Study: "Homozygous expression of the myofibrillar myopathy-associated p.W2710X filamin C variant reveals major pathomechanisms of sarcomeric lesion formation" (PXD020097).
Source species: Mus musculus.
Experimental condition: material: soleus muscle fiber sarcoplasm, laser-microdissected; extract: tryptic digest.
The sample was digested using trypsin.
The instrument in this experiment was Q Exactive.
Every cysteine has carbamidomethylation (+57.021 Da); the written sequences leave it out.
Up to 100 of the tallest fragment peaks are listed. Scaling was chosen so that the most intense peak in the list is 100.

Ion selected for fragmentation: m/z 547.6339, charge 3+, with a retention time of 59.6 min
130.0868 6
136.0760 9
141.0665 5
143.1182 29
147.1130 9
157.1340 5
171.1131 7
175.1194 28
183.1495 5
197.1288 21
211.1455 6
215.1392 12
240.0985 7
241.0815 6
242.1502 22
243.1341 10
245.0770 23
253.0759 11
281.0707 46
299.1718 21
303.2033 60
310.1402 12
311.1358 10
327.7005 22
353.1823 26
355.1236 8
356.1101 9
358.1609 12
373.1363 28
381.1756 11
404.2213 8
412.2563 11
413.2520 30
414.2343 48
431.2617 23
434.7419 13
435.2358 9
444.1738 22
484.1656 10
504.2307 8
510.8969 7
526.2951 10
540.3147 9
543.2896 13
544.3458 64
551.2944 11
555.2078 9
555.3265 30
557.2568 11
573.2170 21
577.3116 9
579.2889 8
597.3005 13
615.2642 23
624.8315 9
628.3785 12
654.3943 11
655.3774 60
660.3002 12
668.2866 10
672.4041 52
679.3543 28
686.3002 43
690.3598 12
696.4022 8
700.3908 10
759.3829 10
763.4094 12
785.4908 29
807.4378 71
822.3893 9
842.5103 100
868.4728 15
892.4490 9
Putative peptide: IEDEQAIGIQLQK[Formyl]K 85%
Molecular formula: C71H121N19O25
Mass error: +1.1 ppm
Explained intensity: 54%
Bonds covered: 11 of 13
Protein: Myosin-2 (Myh2, G3UW82)
Position in protein: 1101-1114
Species: Mus musculus
Precursor neutral mass: 1639.880 Da
Assigned peaks:
m/z 130.09: y1-NH3+
m/z 143.12: internal IG-CO
m/z 147.11: y1+
m/z 171.11: internal IG
m/z 215.14: a2+
m/z 242.15: internal IQ
m/z 243.13: b2+
m/z 245.08: internal ED
m/z 299.17: internal GIQ
m/z 303.20: y2+
m/z 355.12: internal DEQ-H2O
m/z 358.16: b3+
m/z 373.14: internal DEQ
m/z 412.26: internal IGIQ
m/z 413.25: y3-H2O+
m/z 414.23: y3-NH3+
m/z 431.26: y3+
m/z 444.17: internal DEQA
m/z 526.30: internal QLQK[Formyl]
m/z 544.35: y4+
m/z 615.26: b5+
m/z 655.38: y5-NH3+
m/z 668.29: b6-H2O+
m/z 672.40: y5+
m/z 686.30: b6+
m/z 785.49: y6+
m/z 842.51: y7+